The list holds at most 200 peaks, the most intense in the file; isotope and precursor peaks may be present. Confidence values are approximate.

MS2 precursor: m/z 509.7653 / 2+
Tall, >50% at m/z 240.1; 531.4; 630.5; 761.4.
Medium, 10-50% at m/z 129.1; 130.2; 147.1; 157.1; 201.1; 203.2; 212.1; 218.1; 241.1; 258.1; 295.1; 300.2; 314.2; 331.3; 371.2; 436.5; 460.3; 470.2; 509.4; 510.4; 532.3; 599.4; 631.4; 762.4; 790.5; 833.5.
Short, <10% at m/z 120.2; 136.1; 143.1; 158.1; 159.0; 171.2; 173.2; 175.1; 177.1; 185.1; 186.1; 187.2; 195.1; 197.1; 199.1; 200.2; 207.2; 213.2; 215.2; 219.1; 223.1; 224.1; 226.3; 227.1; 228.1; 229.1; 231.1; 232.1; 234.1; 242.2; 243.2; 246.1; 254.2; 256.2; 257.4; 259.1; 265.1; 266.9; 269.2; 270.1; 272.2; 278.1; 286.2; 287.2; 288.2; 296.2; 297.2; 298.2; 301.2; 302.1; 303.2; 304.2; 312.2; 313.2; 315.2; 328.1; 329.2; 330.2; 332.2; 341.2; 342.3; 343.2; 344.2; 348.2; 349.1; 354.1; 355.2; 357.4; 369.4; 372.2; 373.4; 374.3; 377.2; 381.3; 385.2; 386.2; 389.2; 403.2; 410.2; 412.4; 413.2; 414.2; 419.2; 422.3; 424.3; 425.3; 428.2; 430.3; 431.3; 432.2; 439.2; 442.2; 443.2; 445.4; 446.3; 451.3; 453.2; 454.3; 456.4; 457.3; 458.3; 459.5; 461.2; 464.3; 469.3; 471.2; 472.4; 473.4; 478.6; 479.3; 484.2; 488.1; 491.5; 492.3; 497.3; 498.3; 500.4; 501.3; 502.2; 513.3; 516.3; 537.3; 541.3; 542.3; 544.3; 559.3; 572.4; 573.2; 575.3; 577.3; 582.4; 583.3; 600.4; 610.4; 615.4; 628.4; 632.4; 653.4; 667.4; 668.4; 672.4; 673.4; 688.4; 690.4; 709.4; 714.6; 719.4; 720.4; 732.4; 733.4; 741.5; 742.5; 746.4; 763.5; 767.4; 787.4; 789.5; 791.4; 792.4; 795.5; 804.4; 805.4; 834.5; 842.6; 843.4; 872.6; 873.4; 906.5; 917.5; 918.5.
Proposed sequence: EQMVAELAK
Chance of being right: 99%
Mods: none; Molecular formula: C43H75N11O15S; Monoisotopic mass: 1017.5165 Da; Intensity explained: 40%; Precursor neutral mass: 1017.516 Da; Residues the ladder does not order: E1-Q2
Ions assigned:
129.1,y1-18
147.1,y1
201.1,y2-17
218.1,y2
240.1,b2-18
258.1,b2
314.2,y3-17
331.3,y3
371.2,b3-18
389.2,b3
442.2,y4-18
460.3,y4
461.2,y4 13C
470.2,b4-18
531.4,y5
532.3,y5 13C
541.3,b5-18
559.3,b5
630.5,y6
631.4,y6 13C
688.4,b6
761.4,y7
762.4,y7 13C

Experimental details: The proteins had been digested by trypsin. The instrument in this experiment was Orbitrap Fusion; ions were fragmented by HCD. MS2 resolution: low (0.5 m/z tolerance).